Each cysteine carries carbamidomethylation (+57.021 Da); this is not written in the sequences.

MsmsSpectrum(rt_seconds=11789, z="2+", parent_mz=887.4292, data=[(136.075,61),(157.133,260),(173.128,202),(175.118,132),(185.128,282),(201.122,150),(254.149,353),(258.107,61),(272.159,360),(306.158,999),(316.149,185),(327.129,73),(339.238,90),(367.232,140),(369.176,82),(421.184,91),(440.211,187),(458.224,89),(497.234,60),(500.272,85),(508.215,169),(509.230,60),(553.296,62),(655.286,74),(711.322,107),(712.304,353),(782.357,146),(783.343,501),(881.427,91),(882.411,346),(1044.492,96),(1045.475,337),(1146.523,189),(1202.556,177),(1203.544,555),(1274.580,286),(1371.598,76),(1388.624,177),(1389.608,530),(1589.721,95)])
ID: ALSIDAGTYVAGFSN(deam)MR
P(correct): 99%
Mods: deamidation on N15; Precursor mass error: +2.0 ppm; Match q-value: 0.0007; Neutral mass: 1772.844 Da; Stretches of unproven order: A1-L2
Labelled peaks:
- y2, 306.158
- y11, 1203.544
- y13, 1389.608
- y7, 783.343
- b3, 272.159
- b3-H2O, 254.149
- y6, 712.304
- y8, 882.411
- y9, 1045.475
- y12, 1274.580
- b2, 185.128
- a2, 157.133
- internal LS-CO, 173.128
- y10, 1146.523
- internal SID, 316.149
- y4, 508.215
- internal LS, 201.122
- b4-H2O, 367.232
- y1, 175.118
- y15, 1589.721
- y3, 421.184
- b5, 500.272
- y13-H2O, 1371.598
- y5, 655.286
- b6-H2O, 553.296
- immonium Y, 136.075

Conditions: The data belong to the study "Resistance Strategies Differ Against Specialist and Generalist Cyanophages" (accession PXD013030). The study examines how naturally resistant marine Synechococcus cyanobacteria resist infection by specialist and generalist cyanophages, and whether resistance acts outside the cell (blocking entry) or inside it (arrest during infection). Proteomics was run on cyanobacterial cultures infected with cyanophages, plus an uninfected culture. Experimental condition: organism: Synechococcus; treatment: cyanophage infection. Digest: trypsin. The spectra come from Q Exactive, and fragmentation was by HCD.